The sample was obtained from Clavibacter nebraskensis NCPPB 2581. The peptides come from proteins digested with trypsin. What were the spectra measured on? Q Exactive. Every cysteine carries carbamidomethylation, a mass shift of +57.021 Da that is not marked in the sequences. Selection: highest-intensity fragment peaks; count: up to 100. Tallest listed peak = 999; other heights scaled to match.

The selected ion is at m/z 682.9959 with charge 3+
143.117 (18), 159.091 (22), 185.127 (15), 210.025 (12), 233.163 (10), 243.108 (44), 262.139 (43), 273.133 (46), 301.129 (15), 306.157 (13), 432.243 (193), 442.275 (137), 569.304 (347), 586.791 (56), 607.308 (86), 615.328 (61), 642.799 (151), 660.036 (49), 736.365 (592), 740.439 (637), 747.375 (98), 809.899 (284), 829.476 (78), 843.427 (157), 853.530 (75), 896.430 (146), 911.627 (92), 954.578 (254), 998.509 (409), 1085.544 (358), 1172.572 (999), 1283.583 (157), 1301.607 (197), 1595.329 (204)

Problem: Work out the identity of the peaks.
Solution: 262.139: y2, 432.243: y4, 569.304: y5, 998.509: y9, 1085.544: y10, 1172.572: y11, 586.791: y11++, 1301.607: y12, 736.365: y14++, 809.899: y15++, 243.108: b3, 642.799: y12-NH3++, 273.133: NW-CO internal, 301.129: NW internal, 159.091: immonium W

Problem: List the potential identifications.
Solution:
1. GANWFGLESSGCVLHGLDK	0.99